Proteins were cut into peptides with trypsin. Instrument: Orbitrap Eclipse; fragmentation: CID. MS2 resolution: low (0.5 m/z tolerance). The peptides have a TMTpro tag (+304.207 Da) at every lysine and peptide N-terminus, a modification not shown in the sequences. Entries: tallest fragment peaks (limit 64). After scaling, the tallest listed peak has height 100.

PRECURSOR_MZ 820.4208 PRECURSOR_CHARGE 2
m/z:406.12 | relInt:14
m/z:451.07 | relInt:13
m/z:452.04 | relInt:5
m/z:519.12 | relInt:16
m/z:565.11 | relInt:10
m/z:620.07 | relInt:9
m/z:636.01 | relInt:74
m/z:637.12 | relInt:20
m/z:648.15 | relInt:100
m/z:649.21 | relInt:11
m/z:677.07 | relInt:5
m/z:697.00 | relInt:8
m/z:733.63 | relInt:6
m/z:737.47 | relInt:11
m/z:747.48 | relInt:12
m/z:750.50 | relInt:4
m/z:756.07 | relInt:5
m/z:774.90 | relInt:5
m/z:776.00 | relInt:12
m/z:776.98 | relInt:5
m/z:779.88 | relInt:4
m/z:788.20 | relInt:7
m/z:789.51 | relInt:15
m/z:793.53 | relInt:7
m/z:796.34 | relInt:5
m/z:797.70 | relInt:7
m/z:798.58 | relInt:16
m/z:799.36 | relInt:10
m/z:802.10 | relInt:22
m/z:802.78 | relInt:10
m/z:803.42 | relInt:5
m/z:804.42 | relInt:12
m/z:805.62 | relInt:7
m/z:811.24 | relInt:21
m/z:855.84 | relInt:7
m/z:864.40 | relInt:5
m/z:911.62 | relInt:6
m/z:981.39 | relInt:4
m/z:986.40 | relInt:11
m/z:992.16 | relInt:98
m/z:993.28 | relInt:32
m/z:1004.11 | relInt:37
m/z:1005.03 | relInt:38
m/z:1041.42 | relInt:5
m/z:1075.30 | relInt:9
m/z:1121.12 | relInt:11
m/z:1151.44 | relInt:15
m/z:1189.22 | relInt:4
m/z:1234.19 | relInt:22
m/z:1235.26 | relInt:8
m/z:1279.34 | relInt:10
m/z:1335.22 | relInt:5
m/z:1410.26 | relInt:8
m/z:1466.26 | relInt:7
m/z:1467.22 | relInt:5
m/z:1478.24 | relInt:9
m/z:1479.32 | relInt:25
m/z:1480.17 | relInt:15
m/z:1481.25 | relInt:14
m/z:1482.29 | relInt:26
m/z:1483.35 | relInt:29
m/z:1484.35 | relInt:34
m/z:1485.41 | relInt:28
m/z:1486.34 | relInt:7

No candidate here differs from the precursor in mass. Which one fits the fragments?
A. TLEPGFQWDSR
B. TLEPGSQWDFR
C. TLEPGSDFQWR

Option C. b and y ions matched in the spectrum: 7 for A, 7 for B and 11 for C.

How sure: 0.98
Peak labels: b3 = 648.15 | y8 = 992.16 | y4 = 636.01 | b7 = 1004.11 | y8 isotope = 993.28 | b5 = 802.10 | y10 = 1234.19 | precursor-H2O++ = 811.24 | y4 isotope = 637.12 | b2 = 519.12 | b8 = 1151.44 | b1 = 406.12 | y9 = 1121.12 | b3 isotope = 649.21 | b9 = 1279.34 | a3 = 620.07 | y10 isotope = 1235.26